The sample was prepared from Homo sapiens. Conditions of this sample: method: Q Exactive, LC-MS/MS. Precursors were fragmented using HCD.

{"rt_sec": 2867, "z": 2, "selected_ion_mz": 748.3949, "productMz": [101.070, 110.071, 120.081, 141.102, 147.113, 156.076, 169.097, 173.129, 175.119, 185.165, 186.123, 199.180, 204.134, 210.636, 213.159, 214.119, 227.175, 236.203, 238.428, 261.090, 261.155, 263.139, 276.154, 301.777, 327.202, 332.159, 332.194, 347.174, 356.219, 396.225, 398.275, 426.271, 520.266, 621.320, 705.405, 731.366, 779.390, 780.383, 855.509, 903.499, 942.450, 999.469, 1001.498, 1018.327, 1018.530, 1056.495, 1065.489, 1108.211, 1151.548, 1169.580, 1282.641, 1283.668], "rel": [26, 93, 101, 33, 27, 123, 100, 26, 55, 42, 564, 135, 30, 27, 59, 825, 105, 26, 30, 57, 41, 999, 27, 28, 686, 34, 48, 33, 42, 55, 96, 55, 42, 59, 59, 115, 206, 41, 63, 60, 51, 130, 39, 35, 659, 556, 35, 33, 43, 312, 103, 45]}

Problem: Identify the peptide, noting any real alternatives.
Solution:
  NVILGGYGTTSTAGGK: 90%

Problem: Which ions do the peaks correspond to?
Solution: 214.119 (b2+) | 327.202 (b3+) | 186.123 (a2+) | 1056.495 (y12+) | 1169.580 (y13+) | 779.390 (y9+) | 199.180 (int. IL-CO) | 999.469 (y11+) | 227.175 (int. IL) | 621.320 (y7+) | 213.159 (int. VI) | 942.450 (y10+) | 332.194 (y4+) | 185.165 (int. VI-CO) | 520.266 (y6+) | 261.155 (y3+) | 204.134 (y2+) | 147.113 (y1+)

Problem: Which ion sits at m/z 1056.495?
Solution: m/z 1056.495, ion y12+, the last 12 residues (GGYGTTSTAGGK), charge 1+.

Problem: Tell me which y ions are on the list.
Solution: y1, y2, y3, y4, y6, y7, y9, y10, y11, y12 and y13.

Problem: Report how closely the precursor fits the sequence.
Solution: Error +5.0 ppm vs. calculated m/z 748.3912.

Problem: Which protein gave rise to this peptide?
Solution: NAD(P) transhydrogenase, mitochondrial (NNT, Q13423), residues 886 to 901.